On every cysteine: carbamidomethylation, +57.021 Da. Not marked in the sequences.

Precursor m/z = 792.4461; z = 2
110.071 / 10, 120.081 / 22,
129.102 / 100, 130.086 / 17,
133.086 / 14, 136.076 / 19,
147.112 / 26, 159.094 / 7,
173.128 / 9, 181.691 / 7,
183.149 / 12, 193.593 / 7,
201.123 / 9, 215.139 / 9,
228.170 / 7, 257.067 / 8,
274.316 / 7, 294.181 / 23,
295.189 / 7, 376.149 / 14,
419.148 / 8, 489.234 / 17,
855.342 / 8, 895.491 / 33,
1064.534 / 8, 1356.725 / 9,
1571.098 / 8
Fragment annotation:
147.112 y1
294.181 y2
895.491 y7
1356.725 y11
228.170 b2
1064.534 b9
129.102 y1-H2O
130.086 y1-NH3
376.149 internal PYD
489.234 internal LPYD
120.081 imm(F)
136.076 imm(Y)
Top candidate: KVYANLPYDIIFK
Reliability: 0.90
PTMs: none
Chemical formula: C78H118N16O19
Calculated mass: 1582.8759 Da
Mass error: +1.1 ppm
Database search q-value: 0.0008
Protein match: serine--tRNA ligase (H312_03435, A0A059EWD4)

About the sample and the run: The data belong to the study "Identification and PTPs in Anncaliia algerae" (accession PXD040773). Species sampled: Anncaliia algerae. Spores germinated 2 h at 20 °C; polar tubes sonicated and purified by centrifugation; proteins extracted (total SDS/DTT, SDS, or sequential SDS then DTT), trypsin digested; nano-LC C18, Q Exactive HF-X, data-dependent acquisition, Mascot search. Protein digestion was performed with trypsin. Fragmentation | HCD.